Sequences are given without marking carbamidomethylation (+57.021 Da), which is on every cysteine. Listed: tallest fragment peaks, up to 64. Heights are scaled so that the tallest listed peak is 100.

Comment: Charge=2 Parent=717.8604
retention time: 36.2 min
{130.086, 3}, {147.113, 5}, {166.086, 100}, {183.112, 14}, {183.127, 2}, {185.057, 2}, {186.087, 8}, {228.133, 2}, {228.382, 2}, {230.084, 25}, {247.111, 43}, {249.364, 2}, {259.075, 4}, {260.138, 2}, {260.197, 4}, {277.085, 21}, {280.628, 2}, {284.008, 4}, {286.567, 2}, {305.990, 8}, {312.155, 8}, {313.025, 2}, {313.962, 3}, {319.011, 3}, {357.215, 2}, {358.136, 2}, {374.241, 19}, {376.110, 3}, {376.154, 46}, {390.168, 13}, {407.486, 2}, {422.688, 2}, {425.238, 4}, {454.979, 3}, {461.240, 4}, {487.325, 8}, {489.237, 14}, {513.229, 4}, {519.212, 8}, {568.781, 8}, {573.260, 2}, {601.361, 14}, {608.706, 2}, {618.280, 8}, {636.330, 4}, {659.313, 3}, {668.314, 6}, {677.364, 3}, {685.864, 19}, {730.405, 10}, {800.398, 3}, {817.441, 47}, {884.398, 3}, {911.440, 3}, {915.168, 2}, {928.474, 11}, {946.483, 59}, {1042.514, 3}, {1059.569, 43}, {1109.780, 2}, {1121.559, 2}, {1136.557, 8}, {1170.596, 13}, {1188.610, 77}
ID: VM[Oxidation]ELESENLNLK
ID confidence: confident, 99%
Close rivals: nothing close
Modifications: oxidation on M2; Theoretical neutral mass: 1433.7072 Da; Precursor error: -0.7 ppm; Share of listed intensity explained: 69%; Protein match: Coiled-coil domain-containing protein 110 (CCDC110, Q8TBZ0); Position in protein: 445-456; Taxon: Homo sapiens; Observed mass: 1433.706 Da; Residues the ladder does not order: V1-M2
What each peak is:
* 130.086 = y1-NH3
* 147.113 = y1
* 183.112 = b2-CH4SO
* 228.133 = internal-NL
* 247.111 = b2
* 259.075 = internal-M[Oxidation]E-H2O
* 260.197 = y2
* 277.085 = internal-M[Oxidation]E
* 312.155 = b3-CH4SO
* 357.215 = y3-NH3
* 374.241 = y3
* 376.154 = b3
* 390.168 = internal-M[Oxidation]EL
* 425.238 = b4-CH4SO
* 461.240 = a4
* 487.325 = y4
* 489.237 = b4
* 519.212 = internal-M[Oxidation]ELE
* 601.361 = y5
* 618.280 = b5
* 685.864 = precursor-CH4SO²⁺
* 730.405 = y6
* 817.441 = y7
* 884.398 = b8-CH4SO
* 928.474 = y8-H2O
* 946.483 = y8
* 1059.569 = y9
* 1170.596 = y10-H2O
* 1188.610 = y10

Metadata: The material is from Homo sapiens. Proteins were digested with trypsin. Spectra were acquired by HCD fragmentation.